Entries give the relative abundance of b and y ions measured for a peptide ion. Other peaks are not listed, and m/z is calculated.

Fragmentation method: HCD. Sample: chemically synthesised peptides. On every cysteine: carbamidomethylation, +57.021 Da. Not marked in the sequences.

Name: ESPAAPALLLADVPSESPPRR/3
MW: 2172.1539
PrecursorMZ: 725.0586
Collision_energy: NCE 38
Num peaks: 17
175.119 64 y1
217.082 15 b2
463.246 23 y8²⁺
512.780 78 y9²⁺
605.812 9 y11²⁺
612.358 24 y5
662.354 23 y12²⁺
718.896 28 y13²⁺
775.438 17 y14²⁺
810.957 14 y15²⁺
859.483 100 y16²⁺
895.002 26 y17²⁺
925.485 28 y8
930.521 17 y18²⁺
979.047 12 y19²⁺
1024.553 27 y9
1210.617 11 y11

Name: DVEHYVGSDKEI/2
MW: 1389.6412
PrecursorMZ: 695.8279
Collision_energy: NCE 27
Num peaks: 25
132.102 2 y1
215.103 7 b2
261.145 4 y2
344.145 2 b3
389.239 8 y3
481.204 19 b4
504.266 3 y4
524.259 17 y9²⁺
565.759 5 b10²⁺
588.780 11 y10²⁺
591.298 2 y5
630.281 100 b11²⁺
638.314 6 y11²⁺
644.267 21 b5
648.320 15 y6
743.336 24 b6
747.388 11 y7
800.357 6 b7
887.389 5 b8
910.452 12 y8
1002.416 18 b9
1047.510 5 y9
1130.511 11 b10
1176.553 3 y10
1259.554 1 b11

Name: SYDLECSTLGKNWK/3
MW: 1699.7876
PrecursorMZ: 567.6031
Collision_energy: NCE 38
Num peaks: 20
147.113 43 y1
251.103 64 b2
288.169 5 y4²⁺
333.192 41 y2
366.130 47 b3
373.221 4 y6²⁺
423.745 5 y7²⁺
447.235 58 y3
467.261 8 y8²⁺
547.277 39 y9²⁺
575.330 20 y4
611.798 17 y10²⁺
632.352 100 y5
668.340 9 y11²⁺
725.853 13 y12²⁺
745.436 46 y6
846.483 36 y7
933.515 52 y8
1093.546 37 y9
1222.589 16 y10